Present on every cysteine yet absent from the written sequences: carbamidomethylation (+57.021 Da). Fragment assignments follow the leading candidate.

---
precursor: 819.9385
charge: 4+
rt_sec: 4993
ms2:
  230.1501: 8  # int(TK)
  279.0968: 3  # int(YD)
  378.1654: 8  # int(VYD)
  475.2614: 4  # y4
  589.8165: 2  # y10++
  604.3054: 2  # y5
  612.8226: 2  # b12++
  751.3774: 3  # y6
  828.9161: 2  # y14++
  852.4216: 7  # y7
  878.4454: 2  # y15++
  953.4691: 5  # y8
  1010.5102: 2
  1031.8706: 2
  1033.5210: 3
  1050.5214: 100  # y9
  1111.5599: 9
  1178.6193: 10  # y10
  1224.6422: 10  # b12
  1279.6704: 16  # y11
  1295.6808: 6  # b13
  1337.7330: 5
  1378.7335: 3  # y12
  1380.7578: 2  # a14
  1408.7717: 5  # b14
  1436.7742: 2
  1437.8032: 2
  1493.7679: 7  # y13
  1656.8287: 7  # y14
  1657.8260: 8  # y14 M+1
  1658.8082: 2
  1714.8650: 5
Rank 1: AITSAYYRGALGALLVYDVTKPTTFENVSR 0.98
Precursor mass error: +1.8 ppm
Backbone bonds with an ion: 15 of 29
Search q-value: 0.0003
Neutral mass: 3275.725 Da
Order not fixed by the main ion series: A1-G12, N27-R30

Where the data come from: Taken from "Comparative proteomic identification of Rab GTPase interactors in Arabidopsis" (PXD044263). Sample organism: Arabidopsis thaliana. Sample details: strain: Col-0; material: roots; treatment: naphthyl acetic acid; dose: 5 µM; time: 3 days after treatment (17 days growth); medium: 0.3x Murashige and Skoog, 1% sucrose, liquid; extract: anti-GFP co-immunoprecipitation of crosslinked microsomes. Proteolysis was carried out with trypsin. Run on Q Exactive.